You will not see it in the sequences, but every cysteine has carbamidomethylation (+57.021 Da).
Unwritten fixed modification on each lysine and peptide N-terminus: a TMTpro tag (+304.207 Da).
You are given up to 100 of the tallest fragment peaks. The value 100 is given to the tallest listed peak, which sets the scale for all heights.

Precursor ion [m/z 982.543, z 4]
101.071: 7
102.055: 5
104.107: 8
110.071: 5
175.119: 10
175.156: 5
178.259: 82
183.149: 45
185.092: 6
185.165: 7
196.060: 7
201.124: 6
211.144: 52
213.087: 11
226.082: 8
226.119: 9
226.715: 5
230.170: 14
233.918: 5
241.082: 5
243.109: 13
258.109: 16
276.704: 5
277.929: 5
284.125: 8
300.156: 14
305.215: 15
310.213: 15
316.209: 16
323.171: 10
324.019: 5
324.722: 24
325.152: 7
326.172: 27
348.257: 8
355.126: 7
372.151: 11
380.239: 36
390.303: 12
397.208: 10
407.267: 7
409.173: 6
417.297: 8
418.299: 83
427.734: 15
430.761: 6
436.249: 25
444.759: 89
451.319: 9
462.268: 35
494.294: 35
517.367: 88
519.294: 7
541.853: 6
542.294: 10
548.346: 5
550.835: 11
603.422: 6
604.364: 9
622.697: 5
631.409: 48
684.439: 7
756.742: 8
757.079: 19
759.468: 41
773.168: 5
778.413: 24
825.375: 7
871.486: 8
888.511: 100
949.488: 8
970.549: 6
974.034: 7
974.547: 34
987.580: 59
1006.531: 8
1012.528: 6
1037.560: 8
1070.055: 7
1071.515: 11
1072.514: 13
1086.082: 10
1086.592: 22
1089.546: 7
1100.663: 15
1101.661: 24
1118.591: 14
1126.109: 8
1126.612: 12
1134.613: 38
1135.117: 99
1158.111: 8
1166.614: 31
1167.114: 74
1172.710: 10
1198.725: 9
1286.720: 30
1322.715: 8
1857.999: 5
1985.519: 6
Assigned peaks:
| m/z | ion |
|---|---|
| 175.12 | y1+ +R |
| 462.27 | y4+ +SIS |
| 825.38 | y7+ +M(ox)TD |
| 1166.61 | y17++ |
| 418.30 | b1+ +L |
| 517.37 | b2+ +V |
| 631.41 | b3+ +N |
| 759.47 | b4+ +Q |
| 888.51 | b5+ +E |
| 987.58 | b6+ +V |
| 1100.66 | b7+ +L |
| 1286.72 | b9+ +AD |
| 1071.52 | y9-CH4SO+ |
| 1134.61 | y17-CH4SO++ |
| 871.49 | b5-NH3+ |
| 970.55 | b6-NH3+ |
| 390.30 | a1+ |
| 284.13 | int(ADP) |
| 300.16 | int(LAD) |
| 310.21 | int(PLV) |
| 323.17 | int(PPQ) |
| 326.17 | int(DPL) |
| 372.15 | int(NQE) |
| 397.21 | int(LADP) |
| 407.27 | int(PLVP) |
| 101.07 | Q immonium |
| 102.06 | E immonium |
| 305.22 | whole tag |
| 1072.51 | y9-CH4SO+ M+1 |
| 1135.12 | y17-CH4SO++ M+1 |
| 1167.11 | y17++ M+1 |
Peptide call: LVNQEVLADPLVPPQLTIKDFYM(ox)TDSISR (prob. 90%)
Calculated monoisotopic mass: 3926.1360 Da; Bonds covered: 12 of 28; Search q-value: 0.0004; Source protein: NADH-ubiquinone oxidoreductase 75 kDa subunit, mitochondrial (Ndufs1, Q91VD9); Residues: 674-702; Measured neutral mass: 3926.143 Da

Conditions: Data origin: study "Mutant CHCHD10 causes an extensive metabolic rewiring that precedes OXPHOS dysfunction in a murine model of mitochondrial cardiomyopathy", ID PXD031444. The sample was taken from Mus musculus. Sample details: material: heart. The peptides come from proteins digested with trypsin. Fragmentation was carried out by HCD, with Orbitrap Fusion Lumos as the instrument.